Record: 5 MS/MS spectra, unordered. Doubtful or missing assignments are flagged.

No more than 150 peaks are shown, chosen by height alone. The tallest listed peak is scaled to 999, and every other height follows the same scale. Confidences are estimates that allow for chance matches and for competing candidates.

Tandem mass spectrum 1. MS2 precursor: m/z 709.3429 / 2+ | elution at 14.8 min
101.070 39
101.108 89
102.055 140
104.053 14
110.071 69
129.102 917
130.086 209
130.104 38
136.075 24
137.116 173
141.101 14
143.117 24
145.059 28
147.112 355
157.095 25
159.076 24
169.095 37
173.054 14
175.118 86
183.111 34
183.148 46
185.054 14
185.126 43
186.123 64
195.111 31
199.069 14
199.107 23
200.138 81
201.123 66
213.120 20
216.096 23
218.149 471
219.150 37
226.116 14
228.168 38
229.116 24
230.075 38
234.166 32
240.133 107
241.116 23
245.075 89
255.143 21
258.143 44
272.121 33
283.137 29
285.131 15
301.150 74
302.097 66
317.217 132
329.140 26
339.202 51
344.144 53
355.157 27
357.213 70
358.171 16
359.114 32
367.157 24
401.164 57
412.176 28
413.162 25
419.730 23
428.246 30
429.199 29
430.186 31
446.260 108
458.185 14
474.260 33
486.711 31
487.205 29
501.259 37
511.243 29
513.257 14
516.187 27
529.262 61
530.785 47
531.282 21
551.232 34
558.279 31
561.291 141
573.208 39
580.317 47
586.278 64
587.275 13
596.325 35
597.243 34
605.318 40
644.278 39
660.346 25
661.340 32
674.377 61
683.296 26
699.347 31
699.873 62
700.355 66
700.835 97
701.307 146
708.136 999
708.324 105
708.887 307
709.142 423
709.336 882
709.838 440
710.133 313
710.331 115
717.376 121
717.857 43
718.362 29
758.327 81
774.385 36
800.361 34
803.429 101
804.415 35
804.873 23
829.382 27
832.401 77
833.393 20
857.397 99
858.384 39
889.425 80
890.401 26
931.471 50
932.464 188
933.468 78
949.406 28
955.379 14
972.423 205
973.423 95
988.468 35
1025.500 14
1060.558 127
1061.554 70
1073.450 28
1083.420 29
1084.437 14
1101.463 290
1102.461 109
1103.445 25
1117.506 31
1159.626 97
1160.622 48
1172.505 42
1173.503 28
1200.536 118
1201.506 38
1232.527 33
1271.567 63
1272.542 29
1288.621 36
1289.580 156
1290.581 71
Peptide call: KGDE[Carbamidomethyl]VDGVDEVAK (0.55) / KGDEVD[Carbamidomethyl]GVDEVAK (0.20)
Localization is not certain.
Fragment assignments for the leading candidate:
147.112 y1
218.149 y2
317.217 y3
446.260 y4
561.291 y5
660.346 y6
717.376 y7
832.401 y8
931.471 y9
1289.580 y12
186.123 b2
301.150 b3
586.278 b5
701.307 b6
758.327 b7
857.397 b8
429.199 b8^2
972.423 b9
486.711 b9^2
1101.463 b10
551.232 b10^2
1200.536 b11
1271.567 b12
129.102 y1-H2O
130.086 y1-NH3
200.138 y2-H2O
201.123 y2-NH3
428.246 y4-H2O
700.355 y7-NH3
1272.542 y12-NH3
169.095 b2-NH3
283.137 b3-H2O
683.296 b6-H2O
1084.437 b10-NH3
101.108 a1
700.835 precursor-NH3^2
709.336 precursor^2
145.059 GD-CO internal
157.095 GV internal
173.054 GD internal
229.116 EV internal
245.075 DE internal
272.121 VDG internal
302.097 DE[Carbamidomethyl] internal
344.144 VDE internal
401.164 DE[Carbamidomethyl]V internal
458.185 GDE[Carbamidomethyl]V internal
102.055 E immonium
130.104 y1-H2O+i
219.150 y2+i
709.838 precursor^2+i
973.423 b9+i
1102.461 b10+i
1290.581 y12+i

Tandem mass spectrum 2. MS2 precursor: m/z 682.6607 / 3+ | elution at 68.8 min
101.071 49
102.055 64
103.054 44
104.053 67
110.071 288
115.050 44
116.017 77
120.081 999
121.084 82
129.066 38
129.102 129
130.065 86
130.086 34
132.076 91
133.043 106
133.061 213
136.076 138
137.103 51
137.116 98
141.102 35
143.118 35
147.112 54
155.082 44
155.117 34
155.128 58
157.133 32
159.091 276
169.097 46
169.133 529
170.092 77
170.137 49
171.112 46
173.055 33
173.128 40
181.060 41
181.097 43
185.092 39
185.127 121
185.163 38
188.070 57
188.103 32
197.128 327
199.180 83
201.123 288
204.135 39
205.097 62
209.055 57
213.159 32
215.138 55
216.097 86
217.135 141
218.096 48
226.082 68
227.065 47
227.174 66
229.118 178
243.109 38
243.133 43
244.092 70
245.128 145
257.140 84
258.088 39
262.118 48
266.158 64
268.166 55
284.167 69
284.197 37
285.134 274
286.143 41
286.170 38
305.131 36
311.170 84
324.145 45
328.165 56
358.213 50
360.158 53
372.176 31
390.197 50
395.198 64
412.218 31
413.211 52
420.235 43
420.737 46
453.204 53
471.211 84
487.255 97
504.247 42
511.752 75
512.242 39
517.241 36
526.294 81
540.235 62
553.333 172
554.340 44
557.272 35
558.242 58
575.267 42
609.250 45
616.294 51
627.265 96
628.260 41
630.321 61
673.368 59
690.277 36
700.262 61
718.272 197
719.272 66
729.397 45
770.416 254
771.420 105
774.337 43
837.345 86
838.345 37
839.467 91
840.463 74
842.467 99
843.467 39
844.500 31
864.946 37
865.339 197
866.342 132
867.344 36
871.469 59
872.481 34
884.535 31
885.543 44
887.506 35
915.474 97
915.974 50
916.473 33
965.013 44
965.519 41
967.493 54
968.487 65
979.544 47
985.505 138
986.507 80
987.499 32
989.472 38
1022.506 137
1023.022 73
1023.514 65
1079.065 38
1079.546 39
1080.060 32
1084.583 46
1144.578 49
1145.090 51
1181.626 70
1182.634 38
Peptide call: HFWSC[Carbamidomethyl]FPVNTPFLEEK[Label:13C(6)15N(2)] (0.99)
Formula: C91[13C]6H132N20[15N]2O25S | Backbone bonds with an ion: 14 of 15 | Source protein: General transcription factor IIH subunit 1 (GTF2H1, P32780)
Fragment assignments:
155.128 y1
284.167 y2
413.211 y3
526.294 y4
673.368 y5
770.416 y6
871.469 y7
985.505 y8
1084.583 y9
1181.626 y10
285.134 b2
471.211 b3
558.242 b4
718.272 b5
865.339 b6
137.116 y1-H2O
266.158 y2-H2O
395.198 y3-H2O
967.493 y8-H2O
968.487 y8-NH3
453.204 b3-H2O
540.235 b4-H2O
700.262 b5-H2O
257.140 a2
690.277 a5
837.345 a6
311.170 PVN internal
358.213 PFL internal
372.176 LEE internal
412.218 PVNT internal
487.255 PFLE internal
616.294 PFLEE internal
102.055 E immonium
110.071 H immonium
120.081 F immonium
133.043 C(cam) immonium
159.091 W immonium
121.084 F immonium+i
719.272 b5+i
771.420 y6+i
838.345 a6+i
866.342 b6+i
867.344 b6+2i
986.507 y8+i
1182.634 y10+i

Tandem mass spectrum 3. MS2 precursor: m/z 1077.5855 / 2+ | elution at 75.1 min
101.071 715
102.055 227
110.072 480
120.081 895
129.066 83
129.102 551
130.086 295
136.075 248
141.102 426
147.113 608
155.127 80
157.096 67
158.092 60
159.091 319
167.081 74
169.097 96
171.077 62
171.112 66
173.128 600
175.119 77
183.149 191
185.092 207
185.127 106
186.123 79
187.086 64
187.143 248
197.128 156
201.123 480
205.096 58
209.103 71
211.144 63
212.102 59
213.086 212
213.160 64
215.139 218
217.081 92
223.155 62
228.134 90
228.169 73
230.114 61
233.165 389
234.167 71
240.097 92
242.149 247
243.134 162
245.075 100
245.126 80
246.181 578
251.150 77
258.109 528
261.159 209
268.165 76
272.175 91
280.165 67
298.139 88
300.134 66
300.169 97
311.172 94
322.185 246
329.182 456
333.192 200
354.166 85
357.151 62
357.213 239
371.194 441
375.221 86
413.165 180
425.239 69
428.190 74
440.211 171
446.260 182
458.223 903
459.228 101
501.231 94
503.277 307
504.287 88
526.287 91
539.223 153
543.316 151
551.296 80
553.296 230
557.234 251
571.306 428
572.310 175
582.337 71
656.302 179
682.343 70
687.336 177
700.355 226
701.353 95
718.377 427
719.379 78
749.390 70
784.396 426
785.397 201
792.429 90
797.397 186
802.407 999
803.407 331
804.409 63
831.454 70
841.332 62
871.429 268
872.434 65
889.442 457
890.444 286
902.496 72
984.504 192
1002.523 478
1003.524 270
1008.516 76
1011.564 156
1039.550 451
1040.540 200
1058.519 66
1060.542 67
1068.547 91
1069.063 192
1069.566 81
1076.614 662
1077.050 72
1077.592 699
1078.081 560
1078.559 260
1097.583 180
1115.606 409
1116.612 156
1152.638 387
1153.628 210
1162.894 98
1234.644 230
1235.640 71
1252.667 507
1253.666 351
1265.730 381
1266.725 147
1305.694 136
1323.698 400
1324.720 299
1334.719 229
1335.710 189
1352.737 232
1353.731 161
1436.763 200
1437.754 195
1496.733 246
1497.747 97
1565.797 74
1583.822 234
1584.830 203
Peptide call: SLQELFLAHILSPW[Oxidation]GAEVK (0.70) / SLQELFLAHILSP[Oxidation]WGAEVK (0.05)
Localization is not certain.
Fragment assignments for the leading candidate:
147.113 y1
246.181 y2
375.221 y3
446.260 y4
503.277 y5
802.407 y7
889.442 y8
1002.523 y9
1115.606 y10
1252.667 y11
1323.698 y12
792.429 y14^2
201.123 b2
329.182 b3
458.223 b4
571.306 b5
718.377 b6
831.454 b7
902.496 b8
1039.550 b9
1152.638 b10
1265.730 b11
1352.737 b12
129.102 y1-H2O
130.086 y1-NH3
228.169 y2-H2O
357.213 y3-H2O
687.336 y6-H2O
784.396 y7-H2O
871.429 y8-H2O
984.504 y9-H2O
1097.583 y10-H2O
1234.644 y11-H2O
1305.694 y12-H2O
311.172 b3-H2O
440.211 b4-H2O
553.296 b5-H2O
700.355 b6-H2O
173.128 a2
1011.564 a9
1069.063 precursor-NH3^2
129.066 GA internal
157.096 SP-CO internal
167.081 SP-H2O internal
185.092 SP internal
185.127 LA internal
209.103 AH internal
215.139 EL-CO internal
223.155 HI-CO internal
230.114 QE-CO internal
233.165 LF-CO internal
240.097 QE-H2O internal
242.149 LQ internal
243.134 EL internal
251.150 HI internal
258.109 QE internal
261.159 LF internal
300.134 PW[Oxidation] internal
322.185 LAH internal
371.194 LQE internal
428.190 PW[Oxidation]GA internal
557.234 PW[Oxidation]GAE internal
656.302 PW[Oxidation]GAEV internal
101.071 Q immonium
102.055 E immonium
110.072 H immonium
120.081 F immonium
159.091 W immonium
234.167 LF-CO internal+i
459.228 b4+i
572.310 b5+i
701.353 b6-H2O+i
719.379 b6+i
785.397 y7-H2O+i
803.407 y7+i
804.409 y7+2i
872.434 y8-H2O+i
890.444 y8+i
1003.524 y9+i
1069.566 precursor-NH3^2+i
1116.612 y10+i
1235.640 y11-H2O+i
1253.666 y11+i
1266.725 b11+i
1353.731 b12+i

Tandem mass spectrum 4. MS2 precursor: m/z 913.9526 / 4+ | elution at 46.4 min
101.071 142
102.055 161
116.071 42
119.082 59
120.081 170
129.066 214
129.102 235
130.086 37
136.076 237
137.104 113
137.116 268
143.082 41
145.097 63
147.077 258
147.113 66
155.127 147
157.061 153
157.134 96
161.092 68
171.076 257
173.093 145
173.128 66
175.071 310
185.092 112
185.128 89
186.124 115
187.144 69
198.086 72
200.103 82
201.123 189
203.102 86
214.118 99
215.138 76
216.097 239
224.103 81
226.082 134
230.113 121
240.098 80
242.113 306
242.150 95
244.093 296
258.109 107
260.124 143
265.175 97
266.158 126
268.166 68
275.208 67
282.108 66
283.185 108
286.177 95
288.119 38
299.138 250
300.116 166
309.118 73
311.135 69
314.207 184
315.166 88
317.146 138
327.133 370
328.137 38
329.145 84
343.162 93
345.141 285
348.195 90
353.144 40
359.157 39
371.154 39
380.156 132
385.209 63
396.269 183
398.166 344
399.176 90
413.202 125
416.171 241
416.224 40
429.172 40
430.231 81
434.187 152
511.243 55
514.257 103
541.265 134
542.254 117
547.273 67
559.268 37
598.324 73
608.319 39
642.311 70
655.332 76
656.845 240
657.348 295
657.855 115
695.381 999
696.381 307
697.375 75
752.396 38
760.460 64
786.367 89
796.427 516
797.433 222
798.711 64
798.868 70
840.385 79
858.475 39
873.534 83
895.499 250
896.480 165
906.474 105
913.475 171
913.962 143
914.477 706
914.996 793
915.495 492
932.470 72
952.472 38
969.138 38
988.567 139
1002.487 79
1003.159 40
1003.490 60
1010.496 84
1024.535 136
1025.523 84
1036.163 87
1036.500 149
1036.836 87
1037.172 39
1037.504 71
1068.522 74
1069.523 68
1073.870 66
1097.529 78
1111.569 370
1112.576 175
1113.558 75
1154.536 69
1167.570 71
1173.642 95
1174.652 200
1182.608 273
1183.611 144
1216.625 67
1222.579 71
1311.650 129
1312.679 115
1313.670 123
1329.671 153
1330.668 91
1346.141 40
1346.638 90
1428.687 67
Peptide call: SSSTALTTNVTEQTEK[Label:13C(6)15N(2)]DGDK[Label:13C(6)15N(2)]DVFASEVTPSDLQK[Label:13C(6)15N(2)] (0.90)
Formula: C133[13C]18H246N34[15N]6O63 | Backbone bonds with an ion: 17 of 33 | Source protein: Protein ELYS (AHCTF1, Q8WYP5)
Fragment assignments:
155.127 y1
283.185 y2
396.269 y3
598.324 y5
695.381 y6
348.195 y6^2
796.427 y7
895.499 y8
1024.535 y9
1111.569 y10
1182.608 y11
1329.671 y12
1346.141 y24^2
1002.487 y27^3
1036.163 y28^3
1073.870 y29^3
1097.529 y30^3
175.071 b2
434.187 b5
547.273 b6
137.116 y1-H2O
265.175 y2-H2O
266.158 y2-NH3
1311.650 y12-H2O
1222.579 y22-NH3^2
157.061 b2-H2O
244.093 b3-H2O
345.141 b4-H2O
416.171 b5-H2O
147.077 a2
242.113 STA-H2O internal
260.124 STA internal
268.166 TAL-H2O internal
282.108 PSD-H2O internal
286.177 TAL internal
288.119 ASE internal
300.116 PSD internal
315.166 TNV internal
317.146 TTN internal
359.157 TEQ internal
385.209 VTPS internal
413.202 PSDL internal
430.231 LTTN internal
101.071 Q immonium
102.055 E immonium
120.081 F immonium
696.381 y6+i
797.433 y7+i
1036.500 y28^3+i
1036.836 y28^3+2i
1037.172 y28^3+3i
1112.576 y10+i
1183.611 y11+i
1330.668 y12+i
1346.638 y24^2+i

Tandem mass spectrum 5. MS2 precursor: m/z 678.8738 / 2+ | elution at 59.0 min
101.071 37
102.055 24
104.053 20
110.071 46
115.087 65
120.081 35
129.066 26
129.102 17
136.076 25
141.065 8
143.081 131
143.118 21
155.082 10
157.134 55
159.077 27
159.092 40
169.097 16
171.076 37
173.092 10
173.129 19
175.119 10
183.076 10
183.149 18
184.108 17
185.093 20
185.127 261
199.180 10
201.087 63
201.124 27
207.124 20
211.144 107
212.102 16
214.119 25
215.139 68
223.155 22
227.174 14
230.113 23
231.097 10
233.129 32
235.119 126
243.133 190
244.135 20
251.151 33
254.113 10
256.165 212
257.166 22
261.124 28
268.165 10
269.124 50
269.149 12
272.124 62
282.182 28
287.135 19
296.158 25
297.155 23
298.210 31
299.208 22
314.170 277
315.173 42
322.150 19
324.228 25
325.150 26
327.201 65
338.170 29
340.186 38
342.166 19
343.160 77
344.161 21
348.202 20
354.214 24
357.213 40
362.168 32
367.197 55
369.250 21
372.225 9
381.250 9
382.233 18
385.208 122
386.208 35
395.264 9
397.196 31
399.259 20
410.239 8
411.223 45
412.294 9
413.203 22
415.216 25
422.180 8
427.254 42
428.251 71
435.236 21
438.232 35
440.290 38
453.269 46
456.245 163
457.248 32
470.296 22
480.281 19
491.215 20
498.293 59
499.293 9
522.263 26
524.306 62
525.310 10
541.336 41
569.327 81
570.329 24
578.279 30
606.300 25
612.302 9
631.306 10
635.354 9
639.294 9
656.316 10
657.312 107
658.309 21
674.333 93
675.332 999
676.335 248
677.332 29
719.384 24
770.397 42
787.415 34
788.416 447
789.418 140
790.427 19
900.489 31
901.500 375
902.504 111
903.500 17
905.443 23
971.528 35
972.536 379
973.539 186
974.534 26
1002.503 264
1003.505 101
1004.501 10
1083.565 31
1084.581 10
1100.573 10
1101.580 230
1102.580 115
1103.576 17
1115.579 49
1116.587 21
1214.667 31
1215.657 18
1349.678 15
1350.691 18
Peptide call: AALEALLPYTER[Label:13C(6)15N(4)] (0.99)
Formula: C55[13C]6H99N11[15N]4O19 | Backbone bonds with an ion: 10 of 11 | Source protein: Transducin beta-like protein 3 (TBL3, Q12788)
Fragment assignments:
185.127 y1
314.170 y2
415.216 y3
578.279 y4
675.332 y5
788.416 y6
901.500 y7
972.536 y8
1101.580 y9
1214.667 y10
143.081 b2
256.165 b3
385.208 b4
456.245 b5
569.327 b6
296.158 y2-H2O
1083.565 y9-H2O
367.197 b4-H2O
438.232 b5-H2O
115.087 a2
357.213 a4
428.251 a5
541.336 a6
173.092 EA-CO internal
183.076 EA-H2O internal
183.149 LP-CO internal
199.180 LL-CO internal
201.087 EA internal
211.144 LP internal
215.139 LE-CO internal
227.174 LL internal
231.097 TE internal
233.129 PY-CO internal
243.133 LE internal
261.124 PY internal
298.210 ALL internal
324.228 LLP internal
344.161 PYT-H2O internal
362.168 PYT internal
395.264 ALLP internal
427.254 LEAL internal
491.215 PYTE internal
102.055 E immonium
136.076 Y immonium
244.135 LE internal+i
257.166 b3+i
315.173 y2+i
386.208 b4+i
457.248 b5+i
570.329 b6+i
676.335 y5+i
677.332 y5+2i
789.418 y6+i
790.427 y6+2i
902.504 y7+i
903.500 y7+2i
973.539 y8+i
974.534 y8+2i
1102.580 y9+i
1103.576 y9+2i

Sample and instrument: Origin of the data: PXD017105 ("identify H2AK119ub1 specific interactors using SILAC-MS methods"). Sample source (organism): Homo sapiens. Experimental condition: strain: HEK293T; material: nuclear extract pull-down; extract: mononucleosome pull-down, in-gel digest; bait: H2AK119ub1 mononucleosome and unmodified H2A mononucleosome mixed. Proteins were digested with trypsin. MS/MS on Q Exactive, fragmentation by HCD.